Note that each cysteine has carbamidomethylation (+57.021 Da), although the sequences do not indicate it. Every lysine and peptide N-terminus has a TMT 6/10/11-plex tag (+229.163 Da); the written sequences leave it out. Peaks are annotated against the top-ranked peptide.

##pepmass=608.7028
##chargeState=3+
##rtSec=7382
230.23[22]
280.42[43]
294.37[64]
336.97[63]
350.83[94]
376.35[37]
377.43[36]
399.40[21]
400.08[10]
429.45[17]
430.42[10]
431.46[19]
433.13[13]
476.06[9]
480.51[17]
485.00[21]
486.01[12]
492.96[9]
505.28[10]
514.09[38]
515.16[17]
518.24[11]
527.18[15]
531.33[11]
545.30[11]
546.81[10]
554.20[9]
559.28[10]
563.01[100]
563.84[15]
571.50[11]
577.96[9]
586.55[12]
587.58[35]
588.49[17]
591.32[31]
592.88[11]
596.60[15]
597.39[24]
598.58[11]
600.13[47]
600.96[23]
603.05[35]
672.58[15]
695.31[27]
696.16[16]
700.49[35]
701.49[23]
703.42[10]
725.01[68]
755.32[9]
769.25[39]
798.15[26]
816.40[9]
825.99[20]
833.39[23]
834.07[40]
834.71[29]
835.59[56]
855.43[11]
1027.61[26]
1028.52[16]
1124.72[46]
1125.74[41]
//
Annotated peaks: 1027.61 -> y8, 1124.72 -> y9, 563.01 -> y9++, 587.58 -> b1, 294.37 -> b1++, 700.49 -> b2, 350.83 -> b2++, 399.40 -> b3++, 527.18 -> b6++, 769.25 -> b9++, 825.99 -> b10++, 672.58 -> a2, 603.05 -> parent-H2O+++, 588.49 -> b1 iso1, 1028.52 -> y8 iso1, 1125.74 -> y9 iso1
Candidates, best first:
1. KLPPGTFW(kyn)FLR (90%)
Modified residues: oxidation to kynurenine on W8
Intensity explained: 38%
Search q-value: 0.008
From protein: CDP-diacylglycerol--inositol 3-phosphatidyltransferase (PAPYR_1205, A0ABQ8USD7)
Location: 140-150
Species: Paratrimastix pyriformis

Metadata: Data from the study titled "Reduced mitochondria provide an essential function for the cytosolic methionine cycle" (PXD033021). The sample is from Paratrimastix pyriformis. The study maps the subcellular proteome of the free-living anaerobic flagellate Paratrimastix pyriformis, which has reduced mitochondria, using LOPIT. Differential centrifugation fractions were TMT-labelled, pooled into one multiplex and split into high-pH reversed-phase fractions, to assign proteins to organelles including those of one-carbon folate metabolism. Sample conditions: material: cells; tmt channels: differential centrifugation subcellular fractions (LOPIT). Enzyme used for proteolysis: trypsin. How were the spectra acquired? On Orbitrap Fusion, using CID. Low-resolution MS/MS; allow 0.5 m/z on fragment masses.